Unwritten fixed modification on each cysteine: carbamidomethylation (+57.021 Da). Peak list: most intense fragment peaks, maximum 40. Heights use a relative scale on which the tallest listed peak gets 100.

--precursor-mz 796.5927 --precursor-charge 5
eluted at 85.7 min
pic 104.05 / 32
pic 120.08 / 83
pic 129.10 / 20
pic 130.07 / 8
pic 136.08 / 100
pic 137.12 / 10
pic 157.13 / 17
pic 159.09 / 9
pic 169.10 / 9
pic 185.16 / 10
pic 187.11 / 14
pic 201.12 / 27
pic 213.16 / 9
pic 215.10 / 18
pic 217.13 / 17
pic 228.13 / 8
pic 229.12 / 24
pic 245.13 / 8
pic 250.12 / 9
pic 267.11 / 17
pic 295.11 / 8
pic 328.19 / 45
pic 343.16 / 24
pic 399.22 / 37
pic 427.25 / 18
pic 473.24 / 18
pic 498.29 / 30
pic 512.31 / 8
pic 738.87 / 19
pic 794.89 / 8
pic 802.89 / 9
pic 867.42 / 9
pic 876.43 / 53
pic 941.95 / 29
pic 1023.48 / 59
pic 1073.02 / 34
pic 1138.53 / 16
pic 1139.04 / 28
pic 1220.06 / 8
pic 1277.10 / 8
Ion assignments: {"104.05": "Imm-M", "120.08": "Imm-F", "129.10": "y1-H2O", "136.08": "Imm-Y", "185.16": "int IV-CO", "187.11": "a2", "201.12": "int TV", "213.16": "int IV", "215.10": "b2", "217.13": "int PF-CO", "228.13": "int IN", "229.12": "int DI", "245.13": "int PF", "267.11": "int YM-CO", "295.11": "int YM", "328.19": "b3", "343.16": "int IND", "399.22": "int DIVA", "427.25": "b4", "473.24": "int DPFI", "498.29": "b5", "738.87": "y13^2", "802.89": "y14^2", "867.42": "y15-H2O^2", "876.43": "y15^2", "941.95": "y16^2", "1023.48": "y17^2", "1073.02": "y18^2", "1138.53": "y19^2", "1139.04": "y19^2 isotope", "1220.06": "y20^2", "1277.10": "y21^2"}
Proposed sequence: VDIVAINDPFIDLNYMVYMFQYDSTHGKFHGTVK via the M+1 peak (0.85); another sequence or form (0.15)
PTMs: none
Formula: C184H269N43O52S2
Explained intensity: 92%
From protein: Glyceraldehyde-3-phosphate dehydrogenase (GAPDH, P04406)
Position in protein: 28-61
Neutral mass: 3977.927 Da (M+1 peak)
Order taken from the database: V1-D2, I6-L13, Y22-K34

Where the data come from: The sample was prepared from Homo sapiens. The study combines limited proteolysis with SILAC to find proteins whose conformation differs between the non-tumorigenic breast epithelial cell line MCF-10A and the breast cancer cell line MCF-7. Lysates from the two labelled cell lines were mixed and digested either with proteinase K then trypsin, or with trypsin alone. MCF-7 versus MCF-7 mixes served as a null control. Conditions of this sample: strain: MCF-7; material: cell lysate; method: SILAC, Q Exactive; silac pair: MCF-7 vs MCF-7 control. Protease: trypsin. Dissociation method: HCD.